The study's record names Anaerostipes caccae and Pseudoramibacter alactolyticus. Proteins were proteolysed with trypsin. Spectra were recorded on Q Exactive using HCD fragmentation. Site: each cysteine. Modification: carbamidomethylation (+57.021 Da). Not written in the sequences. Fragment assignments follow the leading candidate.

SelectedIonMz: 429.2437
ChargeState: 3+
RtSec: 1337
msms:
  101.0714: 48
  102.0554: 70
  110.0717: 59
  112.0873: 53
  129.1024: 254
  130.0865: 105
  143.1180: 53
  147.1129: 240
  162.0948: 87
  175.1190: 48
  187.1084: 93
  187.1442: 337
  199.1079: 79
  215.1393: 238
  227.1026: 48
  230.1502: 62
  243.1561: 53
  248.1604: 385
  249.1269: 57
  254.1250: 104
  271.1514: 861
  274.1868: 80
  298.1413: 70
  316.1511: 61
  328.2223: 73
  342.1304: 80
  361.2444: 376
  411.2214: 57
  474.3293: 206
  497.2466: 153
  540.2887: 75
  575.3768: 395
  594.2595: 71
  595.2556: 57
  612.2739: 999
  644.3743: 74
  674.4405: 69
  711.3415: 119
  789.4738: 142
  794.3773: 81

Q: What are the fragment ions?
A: 147.1129 [y1 +K]; 248.1604 [y2 +T]; 361.2444 [y3 +L]; 474.3293 [y4 +I]; 575.3768 [y5 +T]; 674.4405 [y6 +V]; 789.4738 [y7 +D]; 271.1514 [b2 +RN]; 497.2466 [b4 +PE]; 249.1269 [b4 2+]; 612.2739 [b5 +D]; 711.3415 [b6 +V]; 129.1024 [y1-H2O]; 130.0865 [y1-NH3]; 230.1502 [y2-H2O]; 254.1250 [b2-NH3]; 594.2595 [b5-H2O]; 794.3773 [b7-H2O]; 243.1561 [a2]; 187.1442 [int TI-CO]; 199.1079 [int PE-CO]; 215.1393 [int TI]; 227.1026 [int PE]; 298.1413 [int DVT-H2O]; 316.1511 [int DVT]; 328.2223 [int TIL]; 342.1304 [int PED]; 102.0554 [Imm-E]; 112.0873 [Imm-R-NH3]

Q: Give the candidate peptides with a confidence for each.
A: RNPEDVTILTK
Certainty: 0.99
Could also be: none close

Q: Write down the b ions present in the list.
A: b2, b4, b5 and b6.

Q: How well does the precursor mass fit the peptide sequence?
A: The calculated value is m/z 429.2419, and the resulting error is +4.3 ppm.

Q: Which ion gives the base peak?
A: m/z 612.2739 is due to b5, that is, the first 5 residues (RNPED), charge 1+.

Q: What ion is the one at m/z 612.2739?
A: The ion at m/z 612.2739 is b5, corresponding to the first 5 residues (RNPED), charge 1+.